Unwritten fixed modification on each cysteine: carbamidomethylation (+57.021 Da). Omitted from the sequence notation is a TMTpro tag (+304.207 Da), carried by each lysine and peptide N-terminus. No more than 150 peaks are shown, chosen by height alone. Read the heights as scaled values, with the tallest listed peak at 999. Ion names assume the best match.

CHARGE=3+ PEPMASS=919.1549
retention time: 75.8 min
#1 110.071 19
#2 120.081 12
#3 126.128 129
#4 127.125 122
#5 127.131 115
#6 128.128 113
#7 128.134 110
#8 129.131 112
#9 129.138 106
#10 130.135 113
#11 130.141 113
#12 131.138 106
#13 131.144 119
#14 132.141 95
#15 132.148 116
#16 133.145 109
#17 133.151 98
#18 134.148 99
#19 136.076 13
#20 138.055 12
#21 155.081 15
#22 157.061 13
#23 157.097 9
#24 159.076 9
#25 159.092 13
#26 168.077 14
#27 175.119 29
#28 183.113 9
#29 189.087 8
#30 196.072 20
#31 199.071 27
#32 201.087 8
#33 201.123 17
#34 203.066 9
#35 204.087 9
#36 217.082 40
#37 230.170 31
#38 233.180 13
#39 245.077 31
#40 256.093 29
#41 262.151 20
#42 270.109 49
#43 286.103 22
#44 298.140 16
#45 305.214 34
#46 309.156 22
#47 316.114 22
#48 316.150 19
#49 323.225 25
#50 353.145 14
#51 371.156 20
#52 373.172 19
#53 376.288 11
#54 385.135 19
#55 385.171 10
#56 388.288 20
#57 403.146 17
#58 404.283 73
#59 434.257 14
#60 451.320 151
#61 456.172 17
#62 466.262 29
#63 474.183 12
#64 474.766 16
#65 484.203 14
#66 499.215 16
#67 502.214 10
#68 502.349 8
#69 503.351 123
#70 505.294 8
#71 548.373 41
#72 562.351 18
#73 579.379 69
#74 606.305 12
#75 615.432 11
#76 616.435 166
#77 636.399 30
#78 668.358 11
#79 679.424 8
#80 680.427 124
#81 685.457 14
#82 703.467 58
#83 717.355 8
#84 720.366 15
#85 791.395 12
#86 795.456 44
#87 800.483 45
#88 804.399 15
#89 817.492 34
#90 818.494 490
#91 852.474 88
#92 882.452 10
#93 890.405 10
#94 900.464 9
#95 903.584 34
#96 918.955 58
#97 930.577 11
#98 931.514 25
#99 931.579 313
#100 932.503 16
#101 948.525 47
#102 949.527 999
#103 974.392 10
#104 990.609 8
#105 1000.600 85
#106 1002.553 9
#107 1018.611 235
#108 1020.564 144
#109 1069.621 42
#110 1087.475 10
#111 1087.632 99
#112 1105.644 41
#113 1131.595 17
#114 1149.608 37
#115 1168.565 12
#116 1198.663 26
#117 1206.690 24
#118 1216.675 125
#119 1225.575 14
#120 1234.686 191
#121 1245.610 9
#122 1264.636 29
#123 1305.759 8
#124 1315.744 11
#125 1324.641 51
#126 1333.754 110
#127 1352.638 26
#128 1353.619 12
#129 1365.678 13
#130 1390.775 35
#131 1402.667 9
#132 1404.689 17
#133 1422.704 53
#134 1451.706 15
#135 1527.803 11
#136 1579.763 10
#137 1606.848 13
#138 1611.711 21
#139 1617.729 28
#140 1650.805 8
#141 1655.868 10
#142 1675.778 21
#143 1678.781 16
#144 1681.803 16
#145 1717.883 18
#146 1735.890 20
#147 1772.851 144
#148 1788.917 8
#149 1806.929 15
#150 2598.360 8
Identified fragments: {"451.320": "y(1)+ +K", "579.379": "y(2)+ +Q", "680.427": "y(3)+ +T", "795.456": "y(4)+ +D", "852.474": "y(5)+ +G", "949.527": "y(6)+ +P", "1020.564": "y(7)+ +A", "1149.608": "y(8)+ +E", "1264.636": "y(9)+ +D", "1365.678": "y(10)+ +T", "1422.704": "y(11)+ +G", "1650.805": "y(13)+ +EV", "404.283": "b(1)+ +V", "503.351": "b(2)+ +V", "616.435": "b(3)+ +I", "703.467": "b(4)+ +S", "818.494": "b(5)+ +D", "931.579": "b(6)+ +I", "1018.611": "b(7)+ +S", "1105.644": "b(8)+ +S", "1234.686": "b(9)+ +E", "1333.754": "b(10)+ +V", "1390.775": "b(11)+ +G", "1606.848": "b(13)+ +TD", "1735.890": "b(14)+ +E", "1806.929": "b(15)+ +A", "562.351": "y(2)-NH3+", "931.514": "y(6)-H2O+", "932.503": "y(6)-NH3+", "466.262": "y(6)-H2O++", "1002.553": "y(7)-H2O+", "1131.595": "y(8)-H2O+", "1404.689": "y(11)-H2O+", "685.457": "b(4)-H2O+", "800.483": "b(5)-H2O+", "1000.600": "b(7)-H2O+", "1087.632": "b(8)-H2O+", "1216.675": "b(9)-H2O+", "1315.744": "b(10)-H2O+", "1717.883": "b(14)-H2O+", "1788.917": "b(15)-H2O+", "376.288": "a(1)+", "903.584": "a(6)+", "990.609": "a(7)+", "1206.690": "a(9)+", "1305.759": "a(10)+", "155.081": "int PG", "157.097": "int VG", "159.076": "int GT", "183.113": "int IS-H2O", "189.087": "int SE-CO", "199.071": "int SE-H2O", "201.087": "int EA", "201.123": "int IS", "203.066": "int SD", "217.082": "int SE", "245.077": "int DE", "270.109": "int PGD", "298.140": "int EAP", "316.114": "int DEA", "316.150": "int ISD", "371.156": "int PGDT", "373.172": "int SEVG", "403.146": "int GTDE", "499.215": "int PGDTQ", "305.214": "cleaved tag", "126.128": "tag reporter", "127.125": "tag reporter", "127.131": "tag reporter", "128.128": "tag reporter", "128.134": "tag reporter", "129.131": "tag reporter", "129.138": "tag reporter", "130.135": "tag reporter", "130.141": "tag reporter", "131.138": "tag reporter", "131.144": "tag reporter", "132.141": "tag reporter", "132.148": "tag reporter", "133.145": "tag reporter", "133.151": "tag reporter", "134.148": "tag reporter"}
Proposed peptides:
1) VVISDISSEVGTDEAPGDTQK (0.99)
Molecular formula: C105[13C]14H197N25[15N]4O44 | Mass error: +0.3 ppm | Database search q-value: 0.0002 | From protein: non-specific serine/threonine protein kinase (Slk, A6JHQ8) | Position in protein: 538-558 | Taxon: Rattus norvegicus | Observed mass: 2754.443 Da

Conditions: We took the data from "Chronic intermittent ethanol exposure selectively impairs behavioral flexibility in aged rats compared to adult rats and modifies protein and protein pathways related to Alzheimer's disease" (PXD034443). Biological source: Rattus norvegicus. Digestion protease: trypsin. The data come from Q Exactive HF.